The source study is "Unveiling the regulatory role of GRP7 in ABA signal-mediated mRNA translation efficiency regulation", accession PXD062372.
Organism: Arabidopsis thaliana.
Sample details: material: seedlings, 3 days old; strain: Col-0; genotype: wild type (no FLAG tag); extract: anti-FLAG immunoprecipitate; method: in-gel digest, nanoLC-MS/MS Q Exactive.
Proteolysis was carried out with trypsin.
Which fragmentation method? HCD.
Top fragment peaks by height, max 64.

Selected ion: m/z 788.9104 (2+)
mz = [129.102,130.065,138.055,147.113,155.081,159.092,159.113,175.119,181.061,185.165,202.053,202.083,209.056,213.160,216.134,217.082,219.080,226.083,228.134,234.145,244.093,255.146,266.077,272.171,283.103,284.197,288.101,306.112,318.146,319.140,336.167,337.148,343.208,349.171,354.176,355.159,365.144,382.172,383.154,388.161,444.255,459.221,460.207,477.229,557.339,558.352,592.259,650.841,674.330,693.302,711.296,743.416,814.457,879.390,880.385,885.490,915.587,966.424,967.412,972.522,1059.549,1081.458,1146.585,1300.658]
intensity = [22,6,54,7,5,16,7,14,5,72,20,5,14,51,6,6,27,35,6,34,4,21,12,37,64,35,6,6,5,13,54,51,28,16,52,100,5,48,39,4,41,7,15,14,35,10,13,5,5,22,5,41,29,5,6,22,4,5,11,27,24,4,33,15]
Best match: IVAM(ox)SSSAAWLTAPR [high, 99%]
Calculated monoisotopic mass: 1575.8079 Da
Error: -1.1 ppm
Intensity explained: 39%
Bond coverage: 13 of 14
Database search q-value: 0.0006
Observed mass: 1575.806 Da
Residues whose order the peaks leave open: I1-V2
Peak identities: 175.119 y1 | 272.171 y2 | 343.208 y3 | 444.255 y4 | 557.339 y5 | 743.416 y6 | 814.457 y7 | 885.490 y8 | 972.522 y9 | 1059.549 y10 | 1146.585 y11 | 213.160 b2 | 284.197 b3 | 255.146 y2-NH3 | 1300.658 y13-CH4SO | 185.165 a2 | 288.101 int(AM(ox)S-H2O) | 306.112 int(AM(ox)S) | 318.146 int(VAM(ox)) | 159.092 Imm-W